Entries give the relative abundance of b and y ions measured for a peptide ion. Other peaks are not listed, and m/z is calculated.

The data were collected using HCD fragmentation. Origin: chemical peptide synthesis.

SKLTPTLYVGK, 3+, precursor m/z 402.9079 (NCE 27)
147.113 (67.5)[y1] 152.105 (1.3)[y3(2+)] 204.134 (76.7)[y2] 215.637 (0.9)[b4(2+)] 216.134 (11.5)[b2] 233.637 (11.4)[y4(2+)] 264.163 (8.8)[b5(2+)] 290.179 (1.8)[y5(2+)]
303.203 (57.8)[y3] 314.687 (4.4)[b6(2+)] 329.218 (5.8)[b3] 371.229 (13.3)[b7(2+)] 389.229 (9.2)[y7(2+)] 430.266 (42.6)[b4] 466.266 (100.0)[y4] 527.319 (6.4)[b5]
579.350 (51.9)[y5] 628.366 (24.8)[b6] 680.398 (12.6)[y6] 741.451 (8.5)[b7] 777.451 (4.7)[y7] 904.514 (1.4)[b8]

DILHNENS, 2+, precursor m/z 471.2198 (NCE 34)
106.050 (100.0)[y1] 220.093 (20.2)[y2] 229.118 (90.0)[b2] 240.134 (6.7)[b4(2+)] 297.156 (3.0)[b5(2+)] 342.202 (4.0)[b3] 361.677 (5.5)[b6(2+)] 463.178 (7.4)[y4]
479.261 (61.2)[b4] 593.304 (59.3)[b5] 600.237 (14.9)[y5] 713.321 (27.9)[y6] 722.347 (90.2)[b6] 836.390 (17.5)[b7]

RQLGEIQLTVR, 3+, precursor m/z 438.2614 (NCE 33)
175.119 (14.6)[y1] 188.121 (0.7)[y3(2+)] 228.140 (1.1)[b4(2+)] 244.663 (0.7)[y4(2+)] 274.187 (6.4)[y2] 285.167 (7.6)[b2] 292.661 (1.4)[b5(2+)] 308.692 (0.3)[y5(2+)]
349.203 (0.2)[b6(2+)] 365.235 (0.2)[y6(2+)] 375.235 (29.1)[y3] 398.251 (10.2)[b3] 413.233 (0.2)[b7(2+)] 455.272 (15.1)[b4] 488.319 (52.4)[y4] 584.315 (100.0)[b5]
616.378 (34.0)[y5] 697.399 (16.7)[b6] 729.462 (2.5)[y6] 825.458 (8.2)[b7] 858.504 (0.6)[y7] 915.526 (0.3)[y8] 938.542 (0.2)[b8]

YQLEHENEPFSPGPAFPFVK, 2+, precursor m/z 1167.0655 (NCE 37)
147.113 (20.3)[y1] 246.181 (46.2)[y2] 292.129 (59.7)[b2] 393.250 (15.5)[y3] 405.213 (14.8)[b3] 490.302 (100.0)[y4] 637.371 (9.2)[y5] 671.315 (18.6)[b5]
800.357 (26.5)[b6] 805.461 (13.5)[y7] 914.400 (17.2)[b7] 959.535 (21.9)[y9] 1043.443 (29.3)[b8] 1287.564 (7.8)[b10] 1374.596 (8.8)[b11]

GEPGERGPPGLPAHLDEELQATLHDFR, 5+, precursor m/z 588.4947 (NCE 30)
175.119 (7.7)[y1] 187.071 (68.0)[b2] 284.124 (3.0)[b3] 287.640 (27.1)[y4(2+)] 322.187 (100.0)[y2] 344.182 (10.6)[y5(2+)] 394.706 (9.6)[y6(2+)] 430.225 (12.5)[y7(2+)]
437.214 (25.7)[y3] 494.254 (8.6)[y8(2+)] 550.796 (11.3)[y9(2+)] 574.273 (72.3)[y4] 575.285 (42.7)[y14(3+)] 615.317 (5.5)[y10(2+)] 631.315 (59.2)[y16(3+)] 651.322 (5.1)[b19(3+)]
679.839 (10.6)[y11(2+)] 687.357 (36.1)[y5] 720.367 (14.3)[y19(3+)] 737.352 (32.8)[y12(2+)] 788.405 (38.5)[y6] 793.894 (27.7)[y13(2+)] 859.442 (44.7)[y7] 897.942 (6.3)[y15(2+)]
946.469 (16.2)[y16(2+)] 987.501 (17.0)[y8] 1100.585 (2.5)[y9]

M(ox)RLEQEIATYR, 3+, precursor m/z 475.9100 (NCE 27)
175.119 (5.3)[y1] 220.119 (1.0)[y3(2+)] 255.637 (2.1)[y4(2+)] 273.639 (2.9)[b4(2+)] 304.144 (1.7)[b2] 312.179 (2.1)[y5(2+)] 337.668 (11.1)[b5(2+)] 338.182 (8.7)[y2]
402.189 (14.8)[b6(2+)] 417.228 (4.3)[b3] 439.230 (27.5)[y3] 458.731 (2.0)[b7(2+)] 494.250 (0.8)[b8(2+)] 510.267 (100.0)[y4] 546.270 (20.6)[b4] 623.351 (30.0)[y5]
674.329 (18.7)[b5] 752.394 (11.5)[y6] 803.372 (50.5)[b6] 880.452 (0.8)[y7] 916.456 (2.6)[b7]

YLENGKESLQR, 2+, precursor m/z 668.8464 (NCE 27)
175.119 (29.4)[y1] 277.155 (59.5)[b2] 406.197 (13.8)[b3] 466.251 (46.1)[y8(2+)] 503.294 (14.4)[y4] 530.773 (100.0)[y9(2+)] 587.315 (47.5)[y10(2+)] 632.336 (39.0)[y5]
817.453 (39.3)[y7] 931.496 (69.5)[y8] 1060.538 (59.2)[y9]